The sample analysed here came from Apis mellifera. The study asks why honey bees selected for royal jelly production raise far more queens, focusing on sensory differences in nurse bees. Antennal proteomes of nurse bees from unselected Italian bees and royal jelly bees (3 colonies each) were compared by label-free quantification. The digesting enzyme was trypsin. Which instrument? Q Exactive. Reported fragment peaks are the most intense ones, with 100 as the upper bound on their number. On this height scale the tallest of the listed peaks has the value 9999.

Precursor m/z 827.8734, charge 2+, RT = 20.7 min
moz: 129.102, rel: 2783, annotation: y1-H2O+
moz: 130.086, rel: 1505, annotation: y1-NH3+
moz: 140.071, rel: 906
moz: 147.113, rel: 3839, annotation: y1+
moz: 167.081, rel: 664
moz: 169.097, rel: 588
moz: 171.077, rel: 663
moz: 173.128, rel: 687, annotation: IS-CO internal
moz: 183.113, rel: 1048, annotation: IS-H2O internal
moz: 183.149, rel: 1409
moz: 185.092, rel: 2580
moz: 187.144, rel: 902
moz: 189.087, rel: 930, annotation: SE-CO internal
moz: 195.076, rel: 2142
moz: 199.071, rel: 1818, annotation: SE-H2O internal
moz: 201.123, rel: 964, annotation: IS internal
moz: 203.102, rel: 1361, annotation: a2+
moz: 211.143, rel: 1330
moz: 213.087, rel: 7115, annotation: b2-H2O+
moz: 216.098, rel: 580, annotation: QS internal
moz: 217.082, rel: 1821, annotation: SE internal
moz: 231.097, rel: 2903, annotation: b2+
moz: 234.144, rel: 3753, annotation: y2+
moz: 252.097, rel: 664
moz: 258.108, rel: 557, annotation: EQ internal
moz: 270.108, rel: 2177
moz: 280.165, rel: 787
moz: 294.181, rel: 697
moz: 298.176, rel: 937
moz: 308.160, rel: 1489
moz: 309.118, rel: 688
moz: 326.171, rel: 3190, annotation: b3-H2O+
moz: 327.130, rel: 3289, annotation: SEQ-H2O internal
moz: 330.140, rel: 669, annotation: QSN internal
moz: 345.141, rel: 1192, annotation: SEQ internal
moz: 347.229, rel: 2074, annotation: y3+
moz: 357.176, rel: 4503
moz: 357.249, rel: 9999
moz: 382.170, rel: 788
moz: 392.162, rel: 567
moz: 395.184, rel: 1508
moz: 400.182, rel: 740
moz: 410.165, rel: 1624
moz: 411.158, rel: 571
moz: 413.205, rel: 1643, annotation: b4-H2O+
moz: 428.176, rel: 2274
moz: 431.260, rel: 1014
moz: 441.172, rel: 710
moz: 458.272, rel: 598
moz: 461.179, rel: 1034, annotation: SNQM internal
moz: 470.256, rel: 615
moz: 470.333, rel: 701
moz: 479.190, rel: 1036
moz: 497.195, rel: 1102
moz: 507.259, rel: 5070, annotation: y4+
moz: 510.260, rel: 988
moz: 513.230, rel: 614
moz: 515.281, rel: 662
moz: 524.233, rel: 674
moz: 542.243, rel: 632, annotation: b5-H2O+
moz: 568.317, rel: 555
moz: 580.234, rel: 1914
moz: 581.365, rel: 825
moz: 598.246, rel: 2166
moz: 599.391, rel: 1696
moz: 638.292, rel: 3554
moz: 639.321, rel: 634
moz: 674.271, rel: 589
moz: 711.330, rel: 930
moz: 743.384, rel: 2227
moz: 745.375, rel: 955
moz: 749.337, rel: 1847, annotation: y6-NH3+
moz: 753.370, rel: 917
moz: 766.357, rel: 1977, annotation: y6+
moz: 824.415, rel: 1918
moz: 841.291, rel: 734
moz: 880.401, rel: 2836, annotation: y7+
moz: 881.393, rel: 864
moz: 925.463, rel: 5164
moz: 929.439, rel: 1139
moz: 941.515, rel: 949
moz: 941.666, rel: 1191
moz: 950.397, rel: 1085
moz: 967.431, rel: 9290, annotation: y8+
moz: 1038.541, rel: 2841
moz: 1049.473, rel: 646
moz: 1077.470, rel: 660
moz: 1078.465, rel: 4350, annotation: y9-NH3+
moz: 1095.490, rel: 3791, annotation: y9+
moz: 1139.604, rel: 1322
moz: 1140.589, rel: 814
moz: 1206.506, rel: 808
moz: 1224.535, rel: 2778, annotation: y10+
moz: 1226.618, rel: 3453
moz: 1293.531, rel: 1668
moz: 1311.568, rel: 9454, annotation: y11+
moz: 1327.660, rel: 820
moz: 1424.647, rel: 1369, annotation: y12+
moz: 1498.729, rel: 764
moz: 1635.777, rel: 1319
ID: ETISEQSNQMC[+57.0215]LSK (99%)
Mods: carbamidomethylation on C11; Monoisotopic mass: 1653.7338 Da; Precursor mass error: -1.0 ppm; Explained intensity: 48%; Backbone bonds with an ion: 11 of 13; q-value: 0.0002; From protein: Translation elongation factor 2 isoform X1 (409167, A0A7M7IFF9); Residues: 567-580; Species: Apis mellifera; Observed mass: 1653.732 Da